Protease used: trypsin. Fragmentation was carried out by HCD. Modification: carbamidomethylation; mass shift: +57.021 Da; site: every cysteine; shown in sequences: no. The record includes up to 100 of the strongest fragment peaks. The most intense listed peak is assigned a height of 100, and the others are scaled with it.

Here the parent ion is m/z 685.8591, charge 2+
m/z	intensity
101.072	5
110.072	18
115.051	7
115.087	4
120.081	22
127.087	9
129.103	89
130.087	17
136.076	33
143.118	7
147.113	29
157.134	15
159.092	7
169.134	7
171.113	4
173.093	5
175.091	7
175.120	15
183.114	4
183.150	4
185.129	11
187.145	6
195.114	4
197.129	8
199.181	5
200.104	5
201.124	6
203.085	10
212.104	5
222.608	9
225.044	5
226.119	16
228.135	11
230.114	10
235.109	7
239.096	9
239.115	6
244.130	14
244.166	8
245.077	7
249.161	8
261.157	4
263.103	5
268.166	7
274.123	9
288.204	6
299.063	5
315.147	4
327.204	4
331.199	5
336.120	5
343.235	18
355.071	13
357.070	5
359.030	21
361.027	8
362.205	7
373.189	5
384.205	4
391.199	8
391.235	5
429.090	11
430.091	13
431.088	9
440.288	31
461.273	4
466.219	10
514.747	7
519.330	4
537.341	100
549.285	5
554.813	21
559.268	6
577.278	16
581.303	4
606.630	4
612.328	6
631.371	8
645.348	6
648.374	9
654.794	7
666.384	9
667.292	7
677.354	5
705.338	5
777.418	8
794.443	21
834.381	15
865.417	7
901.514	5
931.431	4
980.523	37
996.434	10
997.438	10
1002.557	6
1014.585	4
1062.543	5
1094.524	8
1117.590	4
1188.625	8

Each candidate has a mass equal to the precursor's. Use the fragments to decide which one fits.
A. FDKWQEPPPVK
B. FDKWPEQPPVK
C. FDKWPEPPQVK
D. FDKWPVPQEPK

Choice A, FDKWQEPPPVK.

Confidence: near certain
Interpreted peaks:
* 147.113 = y1
* 343.235 = y3
* 440.288 = y4
* 537.341 = y5
* 666.384 = y6
* 794.443 = y7
* 980.523 = y8
* 554.813 = y9++
* 612.328 = y10++
* 263.103 = b2
* 391.199 = b3
* 577.278 = b4
* 705.338 = b5
* 834.381 = b6
* 931.431 = b7
* 466.219 = b7++
* 514.747 = b8++
* 129.103 = y1-H2O
* 130.087 = y1-NH3
* 648.374 = y6-H2O
* 777.418 = y7-NH3
* 373.189 = b3-H2O
* 559.268 = b4-H2O
* 235.109 = a2
* 549.285 = a4
* 677.354 = prec-NH3++
* 391.235 = int PPPV
* 101.072 = imm(Q)
* 120.081 = imm(F)
* 159.092 = imm(W)